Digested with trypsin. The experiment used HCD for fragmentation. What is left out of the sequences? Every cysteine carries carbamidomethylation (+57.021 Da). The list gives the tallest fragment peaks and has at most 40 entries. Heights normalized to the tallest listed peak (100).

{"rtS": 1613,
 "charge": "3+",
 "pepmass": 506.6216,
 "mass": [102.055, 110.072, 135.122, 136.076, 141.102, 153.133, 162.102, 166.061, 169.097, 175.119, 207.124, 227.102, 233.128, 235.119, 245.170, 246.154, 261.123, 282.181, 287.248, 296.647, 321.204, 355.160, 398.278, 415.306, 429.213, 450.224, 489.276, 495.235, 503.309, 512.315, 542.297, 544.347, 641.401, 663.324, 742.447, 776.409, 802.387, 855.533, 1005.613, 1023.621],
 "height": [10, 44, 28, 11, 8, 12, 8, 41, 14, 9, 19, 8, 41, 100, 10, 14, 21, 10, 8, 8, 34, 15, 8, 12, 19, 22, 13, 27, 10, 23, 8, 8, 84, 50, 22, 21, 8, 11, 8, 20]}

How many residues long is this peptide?
Residue count: 13.

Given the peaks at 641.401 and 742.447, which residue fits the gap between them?
Observed 101.046, residue mass 101.048, matched to threonine (T).

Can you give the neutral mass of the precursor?
The calculation (m/z − 1.00728) × 3 returns 1516.843 Da.

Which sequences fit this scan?
PHPYPALTPEQK(+6)K(+6) (prob. 0.99)

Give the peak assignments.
[(102.055, "imm E"), (110.072, "imm H"), (135.122, "y1-H2O"), (136.076, "imm Y"), (141.102, "PA-CO internal"), (153.133, "y1"), (169.097, "PA internal"), (207.124, "a2"), (227.102, "PE internal"), (233.128, "PY-CO internal"), (235.119, "b2"), (261.123, "PY internal"), (282.181, "PAL internal"), (287.248, "y2"), (296.647, "b5^2"), (321.204, "y5^2"), (355.160, "PEQ internal"), (398.278, "y3-NH3"), (415.306, "y3"), (429.213, "PYPA internal"), (489.276, "PEQK(+6) internal"), (495.235, "b4"), (503.309, "y9-H2O^2"), (512.315, "y9^2"), (542.297, "PYPAL internal"), (544.347, "y4"), (641.401, "y5"), (663.324, "b6"), (742.447, "y6"), (776.409, "b7"), (855.533, "y7"), (1005.613, "y9-H2O"), (1023.621, "y9")]

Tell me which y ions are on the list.
y1, y2, y3, y4, y5, y6, y7 and y9.

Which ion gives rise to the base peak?
m/z 235.119 corresponds to b2, i.e. the first 2 residues (PH), charge 1+.

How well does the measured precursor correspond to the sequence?
The calculated m/z is 506.6220, so the error is -0.7 ppm.